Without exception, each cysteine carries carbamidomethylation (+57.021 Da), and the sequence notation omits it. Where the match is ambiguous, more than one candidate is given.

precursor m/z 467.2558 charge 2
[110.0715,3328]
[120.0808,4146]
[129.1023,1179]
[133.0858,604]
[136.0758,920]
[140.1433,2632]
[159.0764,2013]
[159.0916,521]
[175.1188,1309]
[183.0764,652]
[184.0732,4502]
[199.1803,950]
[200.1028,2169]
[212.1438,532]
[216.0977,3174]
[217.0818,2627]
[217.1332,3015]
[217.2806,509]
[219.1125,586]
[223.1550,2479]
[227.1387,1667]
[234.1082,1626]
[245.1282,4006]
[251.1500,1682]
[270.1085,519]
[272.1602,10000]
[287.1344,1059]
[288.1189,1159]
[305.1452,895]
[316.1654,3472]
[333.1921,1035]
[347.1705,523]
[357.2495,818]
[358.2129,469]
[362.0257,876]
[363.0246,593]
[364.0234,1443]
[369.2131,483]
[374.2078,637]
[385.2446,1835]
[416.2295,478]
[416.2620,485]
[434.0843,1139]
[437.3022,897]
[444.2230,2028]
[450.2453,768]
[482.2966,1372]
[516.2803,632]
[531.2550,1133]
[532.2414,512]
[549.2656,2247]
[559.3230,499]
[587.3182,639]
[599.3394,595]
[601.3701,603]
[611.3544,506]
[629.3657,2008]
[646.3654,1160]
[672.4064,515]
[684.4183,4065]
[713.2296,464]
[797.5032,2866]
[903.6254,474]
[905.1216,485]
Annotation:
y2: 234.1082
y3: 305.1452
y5: 549.2656
b2: 159.0764
b3: 272.1602
b4: 385.2446
b5: 482.2966
b6: 629.3657
y2-H2O: 216.0977
y2-NH3: 217.0818
y3-H2O: 287.1344
y3-NH3: 288.1189
y5-H2O: 531.2550
y5-NH3: 532.2414
b6-H2O: 611.3544
a4: 357.2495
a6: 601.3701
PFA internal: 316.1654
FAQ internal: 347.1705
LPF internal: 358.2129
PFAQ internal: 444.2230
imm F: 120.0808
Best hit: TGLLPFAQS, probability 0.99
Mods: none; Formula: C43H68N10O13; Precursor error: +0.3 ppm; Share of listed intensity explained: 45%; Cleavages seen: 6 of 8; Source protein: Aicarft impchase bienzyme (ADE10, A0A0F7SIV7); Location: 18-26; Taxon: Phaffia rhodozyma

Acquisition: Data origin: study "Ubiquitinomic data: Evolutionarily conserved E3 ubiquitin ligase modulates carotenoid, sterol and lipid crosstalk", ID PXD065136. Sample organism: Phaffia rhodozyma. Sample conditions: strain: CBS 6938; material: cells; time: 12 h culture; extract: K-ε-GG ubiquitin remnant peptide enrichment. The peptides result from digestion with trypsin. Fragmentation: HCD; instrument: Q Exactive HF-X.